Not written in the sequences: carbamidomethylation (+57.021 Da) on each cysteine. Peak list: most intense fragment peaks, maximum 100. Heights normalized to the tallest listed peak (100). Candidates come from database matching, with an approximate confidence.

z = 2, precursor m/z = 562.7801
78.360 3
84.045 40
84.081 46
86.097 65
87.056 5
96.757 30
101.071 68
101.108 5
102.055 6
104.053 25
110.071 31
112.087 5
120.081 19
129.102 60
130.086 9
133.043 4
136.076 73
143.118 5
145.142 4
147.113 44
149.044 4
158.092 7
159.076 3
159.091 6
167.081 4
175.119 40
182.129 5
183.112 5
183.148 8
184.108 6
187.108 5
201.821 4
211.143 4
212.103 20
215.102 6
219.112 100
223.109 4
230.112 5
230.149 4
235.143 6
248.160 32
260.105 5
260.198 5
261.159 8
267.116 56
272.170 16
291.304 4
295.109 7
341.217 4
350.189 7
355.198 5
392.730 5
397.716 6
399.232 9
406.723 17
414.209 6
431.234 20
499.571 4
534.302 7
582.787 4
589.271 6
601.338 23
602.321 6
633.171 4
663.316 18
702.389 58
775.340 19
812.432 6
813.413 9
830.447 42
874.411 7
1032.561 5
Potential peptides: {"YMQTGIQQR": "99%"}
Mods: none
Precursor error: +1.1 ppm
Matched intensity: 46%
Bond coverage: 5 of 8
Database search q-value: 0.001
Protein: Ubiquitin carboxyl-terminal hydrolase (TRIADDRAFT_50530, B3S1G1)
Location: 266-274
Observed mass: 1123.546 Da
Order taken from the database: Y1-M2, G5-I6
Annotation:
84.05 immonium Q-NH3
86.10 immonium L/I
101.07 immonium Q
104.05 immonium M
112.09 immonium R-NH3
136.08 immonium Y
158.09 y1-NH3
175.12 y1
267.12 a2
295.11 b2
406.72 y7-H2O++
414.21 y3-NH3
431.23 y3
601.34 y5
702.39 y6
812.43 y7-H2O
813.41 y7-NH3
830.45 y7

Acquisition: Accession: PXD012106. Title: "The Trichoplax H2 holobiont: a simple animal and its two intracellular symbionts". The sample comes from Trichoplax sp. H2. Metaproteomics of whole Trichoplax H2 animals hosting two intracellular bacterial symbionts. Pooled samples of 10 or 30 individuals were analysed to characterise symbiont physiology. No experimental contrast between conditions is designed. Sample conditions: material: whole animals. Proteolysis was carried out with trypsin. Fragmentation by HCD; spectra measured on Q Exactive.